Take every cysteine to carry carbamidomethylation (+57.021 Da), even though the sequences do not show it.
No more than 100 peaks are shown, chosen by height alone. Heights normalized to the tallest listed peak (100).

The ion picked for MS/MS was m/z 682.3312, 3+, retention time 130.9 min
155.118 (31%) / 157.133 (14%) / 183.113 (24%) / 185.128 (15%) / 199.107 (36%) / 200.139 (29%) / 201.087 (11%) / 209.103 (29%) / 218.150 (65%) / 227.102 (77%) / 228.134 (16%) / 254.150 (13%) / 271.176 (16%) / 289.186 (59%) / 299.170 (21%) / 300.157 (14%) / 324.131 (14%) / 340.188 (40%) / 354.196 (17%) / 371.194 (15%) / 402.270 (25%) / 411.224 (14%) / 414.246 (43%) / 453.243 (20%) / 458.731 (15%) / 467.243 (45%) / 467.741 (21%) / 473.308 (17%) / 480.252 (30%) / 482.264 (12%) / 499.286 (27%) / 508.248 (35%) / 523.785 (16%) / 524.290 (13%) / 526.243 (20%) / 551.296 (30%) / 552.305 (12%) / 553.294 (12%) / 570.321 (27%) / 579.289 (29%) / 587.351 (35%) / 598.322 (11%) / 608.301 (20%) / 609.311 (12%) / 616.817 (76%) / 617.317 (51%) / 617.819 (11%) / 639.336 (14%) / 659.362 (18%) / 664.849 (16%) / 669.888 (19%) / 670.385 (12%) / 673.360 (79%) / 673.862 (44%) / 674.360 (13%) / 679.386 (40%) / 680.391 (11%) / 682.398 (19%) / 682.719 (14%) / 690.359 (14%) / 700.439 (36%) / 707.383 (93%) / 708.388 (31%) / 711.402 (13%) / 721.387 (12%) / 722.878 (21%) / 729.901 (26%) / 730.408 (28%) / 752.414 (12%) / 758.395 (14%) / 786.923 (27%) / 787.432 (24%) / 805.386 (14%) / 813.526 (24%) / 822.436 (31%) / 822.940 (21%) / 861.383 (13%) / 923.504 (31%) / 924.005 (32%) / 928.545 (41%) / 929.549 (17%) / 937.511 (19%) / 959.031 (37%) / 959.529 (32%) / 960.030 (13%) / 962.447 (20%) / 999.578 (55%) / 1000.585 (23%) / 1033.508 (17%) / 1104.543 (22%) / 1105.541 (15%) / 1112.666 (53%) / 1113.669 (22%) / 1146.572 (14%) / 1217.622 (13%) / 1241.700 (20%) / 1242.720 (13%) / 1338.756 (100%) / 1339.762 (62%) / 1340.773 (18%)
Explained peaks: y4 = 414.25 | y8 = 861.38 | y9 +T = 962.45 | y11 +AL = 1146.57 | b2 +EA = 201.09
Ranking:
* EAAALGWAEALTSMNDPAAR (good)
Mods: none | Theoretical neutral mass: 2043.9684 Da | Share of listed intensity explained: 4% | Backbone bonds with an ion: 5 of 19 | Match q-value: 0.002 | Protein match: Carboxymuconolactone decarboxylase-like domain-containing protein (Rmet_3440, Q1LHR4) | Protein positions: 84-103

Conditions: Sampled organism(s): Cupriavidus metallidurans CH34. Conditions of this sample: medium: Tris-buffered mineral salt medium with sodium gluconate. The enzyme used for digestion was trypsin. Instrument = Orbitrap Exploris 480; fragmentation = HCD.